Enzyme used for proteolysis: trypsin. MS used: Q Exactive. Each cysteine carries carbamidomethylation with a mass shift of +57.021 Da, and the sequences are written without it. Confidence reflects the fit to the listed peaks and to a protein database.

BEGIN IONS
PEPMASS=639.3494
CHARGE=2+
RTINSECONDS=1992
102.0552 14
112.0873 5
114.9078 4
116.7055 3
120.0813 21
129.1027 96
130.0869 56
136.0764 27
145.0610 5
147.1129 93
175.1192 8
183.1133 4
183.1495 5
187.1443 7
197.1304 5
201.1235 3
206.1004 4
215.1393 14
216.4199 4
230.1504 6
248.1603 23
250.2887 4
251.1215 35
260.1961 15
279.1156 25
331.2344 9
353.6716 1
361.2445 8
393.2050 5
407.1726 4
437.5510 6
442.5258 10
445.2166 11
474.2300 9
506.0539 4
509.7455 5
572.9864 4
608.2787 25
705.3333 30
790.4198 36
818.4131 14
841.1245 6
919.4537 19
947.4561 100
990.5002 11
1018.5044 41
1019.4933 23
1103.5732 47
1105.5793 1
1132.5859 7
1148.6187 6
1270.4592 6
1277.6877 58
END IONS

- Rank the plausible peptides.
    SGGSRYPIEALK: very strong

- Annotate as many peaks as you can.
  y1 at 147.1129, y2 at 260.1961, y3 at 331.2344, b2 at 145.0610, b5 at 445.2166, b6 at 608.2787, b7 at 705.3333, b8 at 818.4131, b9 at 947.4561, b9^2+ at 474.2300, b10 at 1018.5044, b10^2+ at 509.7455, y1-18 at 129.1027, y1-17 at 130.0869, a8 at 790.4198, a10 at 990.5002, parent at 1277.6877, imm E at 102.0552, imm R-17 at 112.0873, imm Y at 136.0764

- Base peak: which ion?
  You are looking at b9 at m/z 947.4561, which corresponds to the first 9 residues (SGGSRYPIE), charge 1+.